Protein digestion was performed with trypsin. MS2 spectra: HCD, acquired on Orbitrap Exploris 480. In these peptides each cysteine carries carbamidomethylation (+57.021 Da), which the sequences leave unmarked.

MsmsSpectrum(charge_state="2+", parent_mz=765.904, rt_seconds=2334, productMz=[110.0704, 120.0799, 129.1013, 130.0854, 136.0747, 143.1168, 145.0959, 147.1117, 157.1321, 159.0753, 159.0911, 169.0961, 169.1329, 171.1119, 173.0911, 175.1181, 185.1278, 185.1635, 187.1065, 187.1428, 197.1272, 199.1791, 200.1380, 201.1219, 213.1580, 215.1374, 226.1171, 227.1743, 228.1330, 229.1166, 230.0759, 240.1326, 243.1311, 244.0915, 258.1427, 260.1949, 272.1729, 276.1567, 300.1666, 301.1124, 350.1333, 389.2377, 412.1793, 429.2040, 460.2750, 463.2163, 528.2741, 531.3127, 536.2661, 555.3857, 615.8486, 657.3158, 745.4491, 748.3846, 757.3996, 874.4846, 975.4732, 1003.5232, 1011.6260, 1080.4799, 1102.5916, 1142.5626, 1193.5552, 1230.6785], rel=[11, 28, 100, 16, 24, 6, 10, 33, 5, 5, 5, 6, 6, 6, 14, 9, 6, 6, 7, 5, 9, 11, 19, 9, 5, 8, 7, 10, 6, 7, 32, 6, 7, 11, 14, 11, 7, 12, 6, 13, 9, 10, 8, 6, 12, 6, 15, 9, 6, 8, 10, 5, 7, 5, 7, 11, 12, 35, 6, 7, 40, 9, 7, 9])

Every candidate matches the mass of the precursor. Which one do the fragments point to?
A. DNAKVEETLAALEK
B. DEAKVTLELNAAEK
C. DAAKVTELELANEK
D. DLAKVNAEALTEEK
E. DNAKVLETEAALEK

DNAKVEETLAALEK, listed as A.

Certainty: high
Peak assignments: y1 at 147.1117, y2 at 276.1567, y3 at 389.2377, y4 at 460.2750, y5 at 531.3127, y7 at 745.4491, y8 at 874.4846, y9 at 1003.5232, y10 at 1102.5916, y11 at 1230.6785, y11^2 at 615.8486, b2 at 230.0759, b3 at 301.1124, b4 at 429.2040, b5 at 528.2741, b6 at 657.3158, b10^2 at 536.2661, b11 at 1142.5626, y1-H2O at 129.1013, y1-NH3 at 130.0854, y2-H2O at 258.1427, b4-NH3 at 412.1793, int(LA-CO) at 157.1321, int(LA) at 185.1278, int(TL-CO) at 187.1428, int(TL-H2O) at 197.1272, int(AK) at 200.1380, int(VE-CO) at 201.1219, int(TL) at 215.1374, int(VE) at 229.1166, int(LE) at 243.1311